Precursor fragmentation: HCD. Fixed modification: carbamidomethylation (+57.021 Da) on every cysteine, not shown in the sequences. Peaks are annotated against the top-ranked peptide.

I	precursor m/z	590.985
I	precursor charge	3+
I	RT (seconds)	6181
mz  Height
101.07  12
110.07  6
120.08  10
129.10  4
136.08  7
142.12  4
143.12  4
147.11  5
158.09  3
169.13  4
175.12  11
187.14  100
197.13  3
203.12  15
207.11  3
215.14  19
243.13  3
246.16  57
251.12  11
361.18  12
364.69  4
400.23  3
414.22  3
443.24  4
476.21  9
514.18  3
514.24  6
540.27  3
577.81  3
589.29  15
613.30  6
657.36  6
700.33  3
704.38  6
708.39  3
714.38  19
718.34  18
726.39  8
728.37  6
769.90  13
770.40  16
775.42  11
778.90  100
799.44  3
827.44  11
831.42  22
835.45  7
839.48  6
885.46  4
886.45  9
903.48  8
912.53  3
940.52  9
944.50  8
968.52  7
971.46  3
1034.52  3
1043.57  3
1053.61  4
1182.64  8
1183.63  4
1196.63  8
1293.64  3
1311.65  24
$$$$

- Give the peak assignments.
  778.90 → y13²⁺
187.14 → a2
246.16 → y2
831.42 → y7
215.14 → b2
714.38 → y12²⁺
718.34 → y6
770.40 → y13-NH3²⁺
589.29 → y5
769.90 → y13-H2O²⁺
361.18 → y3
175.12 → y1
827.44 → b7
476.21 → y4
940.52 → b8
944.50 → y8
1182.64 → b10
835.45 → y14²⁺
514.24 → internal-ENNR
728.37 → b6
657.36 → y11²⁺
1053.61 → b9
364.69 → b6²⁺
243.13 → internal-IE
700.33 → y6-H2O
197.13 → b2-H2O
1043.57 → y9
912.53 → a8
414.22 → b7²⁺
799.44 → a7
158.09 → y1-NH3

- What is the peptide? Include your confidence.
  #1 TIENNRVILEIDN[Deamidated]AR (prob. 0.99)

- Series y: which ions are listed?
  y1, y2, y3, y4, y5, y6, y7, y8, y9, y11, y12, y13 and y14.